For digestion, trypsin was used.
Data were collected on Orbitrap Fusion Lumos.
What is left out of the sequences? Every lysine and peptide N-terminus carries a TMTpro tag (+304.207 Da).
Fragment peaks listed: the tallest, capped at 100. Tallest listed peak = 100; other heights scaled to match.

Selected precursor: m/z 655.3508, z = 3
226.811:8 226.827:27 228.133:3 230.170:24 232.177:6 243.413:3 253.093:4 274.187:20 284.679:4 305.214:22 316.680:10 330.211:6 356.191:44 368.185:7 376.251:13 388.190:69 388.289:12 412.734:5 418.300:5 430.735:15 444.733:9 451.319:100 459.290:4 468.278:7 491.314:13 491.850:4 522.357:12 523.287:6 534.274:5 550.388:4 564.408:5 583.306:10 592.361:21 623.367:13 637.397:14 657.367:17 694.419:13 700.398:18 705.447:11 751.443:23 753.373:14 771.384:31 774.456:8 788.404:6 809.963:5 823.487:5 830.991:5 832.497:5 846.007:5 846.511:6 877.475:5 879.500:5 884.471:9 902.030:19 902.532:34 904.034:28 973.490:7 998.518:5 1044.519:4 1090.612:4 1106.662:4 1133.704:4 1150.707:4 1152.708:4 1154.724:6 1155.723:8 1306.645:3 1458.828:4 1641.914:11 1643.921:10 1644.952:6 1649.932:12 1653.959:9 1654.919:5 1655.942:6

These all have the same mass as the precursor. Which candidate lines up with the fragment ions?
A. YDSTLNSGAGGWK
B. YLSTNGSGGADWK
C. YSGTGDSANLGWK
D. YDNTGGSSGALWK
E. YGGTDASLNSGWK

YDSTLNSGAGGWK (A). In terms of matched b and y ions, the counts are 10 for A, 3 for B, 4 for C, 4 for D and 4 for E.

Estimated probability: 99%
Annotation: y1 +K = 451.319, y2 +W = 637.397, y3 +G = 694.419, y4 +G = 751.443, y6 +GA = 879.500, b1 +Y = 468.278, b2 +D = 583.306, b4 +ST = 771.384, b5 +L = 884.471, b6 +N = 998.518, b4-H2O = 753.373, whole tag = 305.214